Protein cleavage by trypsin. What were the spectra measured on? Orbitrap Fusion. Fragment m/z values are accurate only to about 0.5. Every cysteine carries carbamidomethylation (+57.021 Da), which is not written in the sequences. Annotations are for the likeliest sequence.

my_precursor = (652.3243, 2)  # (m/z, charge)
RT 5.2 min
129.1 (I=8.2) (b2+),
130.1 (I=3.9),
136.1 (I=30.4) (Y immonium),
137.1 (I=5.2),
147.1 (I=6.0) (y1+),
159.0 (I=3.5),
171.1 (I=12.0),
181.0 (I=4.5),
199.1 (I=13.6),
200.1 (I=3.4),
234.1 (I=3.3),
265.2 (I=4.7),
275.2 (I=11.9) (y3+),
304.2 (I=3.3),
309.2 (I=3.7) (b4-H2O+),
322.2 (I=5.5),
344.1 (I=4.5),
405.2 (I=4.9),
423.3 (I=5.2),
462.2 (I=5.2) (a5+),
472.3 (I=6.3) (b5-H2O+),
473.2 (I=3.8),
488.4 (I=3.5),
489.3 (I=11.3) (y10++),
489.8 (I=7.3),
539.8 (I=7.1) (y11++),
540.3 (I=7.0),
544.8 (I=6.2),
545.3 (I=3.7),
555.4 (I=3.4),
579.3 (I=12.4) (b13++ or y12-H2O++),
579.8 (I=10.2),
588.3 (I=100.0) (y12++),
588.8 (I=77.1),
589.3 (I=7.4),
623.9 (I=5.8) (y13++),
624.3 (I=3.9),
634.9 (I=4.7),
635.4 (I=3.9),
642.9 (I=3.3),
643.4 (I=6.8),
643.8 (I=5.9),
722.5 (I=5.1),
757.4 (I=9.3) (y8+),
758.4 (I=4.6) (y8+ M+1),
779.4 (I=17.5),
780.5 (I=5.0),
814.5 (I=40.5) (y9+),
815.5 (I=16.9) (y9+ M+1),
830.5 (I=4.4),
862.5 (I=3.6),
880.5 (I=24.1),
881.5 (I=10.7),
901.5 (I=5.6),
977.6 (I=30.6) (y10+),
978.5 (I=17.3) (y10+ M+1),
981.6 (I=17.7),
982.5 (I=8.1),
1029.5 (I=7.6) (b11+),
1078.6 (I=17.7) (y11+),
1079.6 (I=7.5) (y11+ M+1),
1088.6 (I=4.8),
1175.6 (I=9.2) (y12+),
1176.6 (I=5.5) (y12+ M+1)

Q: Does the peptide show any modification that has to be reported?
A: The answer is no.

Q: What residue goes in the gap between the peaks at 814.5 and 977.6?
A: Difference 163.1, in line with tyrosine (Y) (residue mass 163.1).

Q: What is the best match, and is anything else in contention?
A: {"GAPTYGGGRPDGAK": "confident"}

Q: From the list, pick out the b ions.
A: b2 and b11.

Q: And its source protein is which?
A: Small ribosomal subunit protein uS5 (Nmar_0399, A9A596), residues 17 to 30.

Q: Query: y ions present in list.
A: y1, y3, y8, y9, y10, y11, y12 and y13.

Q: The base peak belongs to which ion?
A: The signal at m/z 588.3 corresponds to y12++, namely the last 12 residues (PTYGGGRPDGAK), charge 2+.